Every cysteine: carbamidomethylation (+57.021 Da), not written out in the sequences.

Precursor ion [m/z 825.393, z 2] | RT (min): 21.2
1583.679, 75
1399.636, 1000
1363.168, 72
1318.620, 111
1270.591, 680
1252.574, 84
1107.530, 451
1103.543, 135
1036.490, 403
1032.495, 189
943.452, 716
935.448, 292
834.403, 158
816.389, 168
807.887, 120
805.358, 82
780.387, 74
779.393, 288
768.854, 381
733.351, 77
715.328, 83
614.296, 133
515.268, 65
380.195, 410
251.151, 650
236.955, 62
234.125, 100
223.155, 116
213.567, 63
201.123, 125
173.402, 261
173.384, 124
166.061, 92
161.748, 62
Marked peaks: {"223.16": "a2", "251.15": "b2", "380.20": "b3", "614.30": "b5", "733.35": "y7", "768.85": "y14^2", "816.39": "b7", "834.40": "y8", "935.45": "y9", "1036.49": "y10", "1107.53": "y11", "1252.57": "y12-18", "1270.59": "y12", "1399.64": "y13"}
Proposed sequence: LHEYATTTSGEEVGR
Match confidence: very strong, 99%
Modified residues: none; Chemical formula: C69H108N20O27; Theoretical neutral mass: 1648.7693 Da; Matched intensity: 63%; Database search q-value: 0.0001; Observed mass: 1648.771 Da

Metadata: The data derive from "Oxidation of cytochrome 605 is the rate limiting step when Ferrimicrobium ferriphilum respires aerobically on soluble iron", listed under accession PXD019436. The sample was prepared from Ferrimicrobium acidiphilum DSM 19497. Conditions of this sample: run type: fraction series; strain: DSM 19497; material: cells; fraction: basic reverse phase fraction 04. Protein digestion was performed with trypsin. Acquisition: HCD on Orbitrap Fusion.